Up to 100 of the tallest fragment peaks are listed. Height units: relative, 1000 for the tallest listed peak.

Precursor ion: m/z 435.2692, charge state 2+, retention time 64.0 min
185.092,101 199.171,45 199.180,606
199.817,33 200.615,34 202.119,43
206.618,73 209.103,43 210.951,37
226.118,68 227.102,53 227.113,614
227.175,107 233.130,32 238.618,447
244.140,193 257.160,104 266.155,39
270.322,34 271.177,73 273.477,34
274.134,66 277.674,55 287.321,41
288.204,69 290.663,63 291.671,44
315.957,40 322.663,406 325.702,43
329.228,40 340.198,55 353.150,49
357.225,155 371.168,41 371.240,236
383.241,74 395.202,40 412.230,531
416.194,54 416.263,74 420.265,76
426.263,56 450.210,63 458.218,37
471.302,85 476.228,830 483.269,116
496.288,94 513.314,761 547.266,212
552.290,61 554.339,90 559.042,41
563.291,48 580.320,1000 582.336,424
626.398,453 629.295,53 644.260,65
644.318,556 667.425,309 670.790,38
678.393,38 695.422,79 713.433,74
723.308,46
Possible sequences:
  SRLPQIR (0.99)
Formula: C37H68N14O10 | Monoisotopic mass: 868.5243 Da | Bonds covered: 5 of 6 | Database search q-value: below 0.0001 | Precursor neutral mass: 868.524 Da
Fragment assignments: y2+ 288.204, y3+ 416.263, y4+ 513.314, y4++ 257.160, y5+ 626.398, b2+ 244.140, b3+ 357.225, b5+ 582.336, b5++ 291.671, b6+ 695.422, y2-NH3+ 271.177, y4-NH3+ 496.288, y6-NH3++ 383.241, b2-NH3+ 227.113, b3-NH3+ 340.198, b6-NH3+ 678.393, a3+ 329.228, a5+ 554.339, a6+ 667.425, p-H2O++ 426.263

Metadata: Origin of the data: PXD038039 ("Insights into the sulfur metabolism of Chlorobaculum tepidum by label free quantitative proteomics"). The specimen is from Chlorobaculum tepidum TLS. Sample conditions: material: whole cell lysate; time: 40 hours post incubation. Enzyme used for proteolysis: trypsin. Fragmentation used: HCD.